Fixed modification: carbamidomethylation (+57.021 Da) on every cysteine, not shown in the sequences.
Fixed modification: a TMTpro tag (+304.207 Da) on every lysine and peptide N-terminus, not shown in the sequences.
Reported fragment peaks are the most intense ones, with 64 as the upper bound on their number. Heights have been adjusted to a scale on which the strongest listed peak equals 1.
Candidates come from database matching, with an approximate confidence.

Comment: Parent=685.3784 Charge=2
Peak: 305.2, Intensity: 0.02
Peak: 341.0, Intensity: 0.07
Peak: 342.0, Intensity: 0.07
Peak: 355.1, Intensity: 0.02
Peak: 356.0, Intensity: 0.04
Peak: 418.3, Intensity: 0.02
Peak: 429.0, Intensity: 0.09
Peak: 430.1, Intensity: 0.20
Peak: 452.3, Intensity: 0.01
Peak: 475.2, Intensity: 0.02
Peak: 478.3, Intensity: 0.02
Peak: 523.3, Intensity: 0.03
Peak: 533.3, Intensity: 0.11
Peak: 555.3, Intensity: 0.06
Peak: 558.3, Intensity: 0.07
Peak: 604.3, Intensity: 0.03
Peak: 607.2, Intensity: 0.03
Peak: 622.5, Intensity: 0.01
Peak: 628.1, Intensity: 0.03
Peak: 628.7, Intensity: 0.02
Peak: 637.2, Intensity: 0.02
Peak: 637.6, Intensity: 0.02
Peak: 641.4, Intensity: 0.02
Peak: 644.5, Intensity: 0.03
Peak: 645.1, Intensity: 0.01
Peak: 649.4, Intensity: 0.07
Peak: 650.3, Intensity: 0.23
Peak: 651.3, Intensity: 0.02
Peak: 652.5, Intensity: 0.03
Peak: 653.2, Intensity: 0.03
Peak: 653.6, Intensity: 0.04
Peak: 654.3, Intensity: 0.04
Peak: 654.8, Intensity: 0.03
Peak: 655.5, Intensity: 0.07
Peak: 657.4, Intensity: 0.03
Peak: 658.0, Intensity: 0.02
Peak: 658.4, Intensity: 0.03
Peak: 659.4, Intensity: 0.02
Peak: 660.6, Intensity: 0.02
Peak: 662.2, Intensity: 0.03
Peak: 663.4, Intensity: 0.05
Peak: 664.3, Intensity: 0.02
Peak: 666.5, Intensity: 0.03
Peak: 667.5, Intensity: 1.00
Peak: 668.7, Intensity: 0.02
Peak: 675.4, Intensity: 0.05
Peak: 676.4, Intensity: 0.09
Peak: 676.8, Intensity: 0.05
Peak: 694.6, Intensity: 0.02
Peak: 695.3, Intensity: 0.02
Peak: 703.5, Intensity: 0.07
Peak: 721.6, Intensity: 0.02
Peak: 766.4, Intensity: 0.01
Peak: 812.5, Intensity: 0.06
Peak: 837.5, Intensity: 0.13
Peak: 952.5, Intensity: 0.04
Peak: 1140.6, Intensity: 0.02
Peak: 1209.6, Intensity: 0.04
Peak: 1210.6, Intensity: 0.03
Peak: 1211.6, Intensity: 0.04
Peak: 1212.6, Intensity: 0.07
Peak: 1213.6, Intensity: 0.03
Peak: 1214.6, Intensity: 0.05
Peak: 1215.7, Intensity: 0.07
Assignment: LDAAHPQTGR (75%) / something else (25%)
Annotation: 558.3 y5, 837.5 y8, 952.5 y9, 418.3 b1, 533.3 b2, 604.3 b3, 675.4 b4, 812.5 b5, 657.4 b4-H2O, 676.4 p-H2O²⁺

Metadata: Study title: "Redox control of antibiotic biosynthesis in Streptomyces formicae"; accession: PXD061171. The material is from Streptomyces formicae. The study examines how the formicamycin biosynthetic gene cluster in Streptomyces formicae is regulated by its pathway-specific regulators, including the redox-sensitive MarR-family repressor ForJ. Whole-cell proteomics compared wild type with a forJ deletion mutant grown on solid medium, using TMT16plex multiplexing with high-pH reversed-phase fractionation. Sample details: material: whole-cell biomass; medium: SFM agar; time: 5 days growth. Digest: trypsin. MS instrument: Orbitrap Eclipse | fragmentation: CID. Low-resolution MS/MS; allow 0.5 m/z on fragment masses.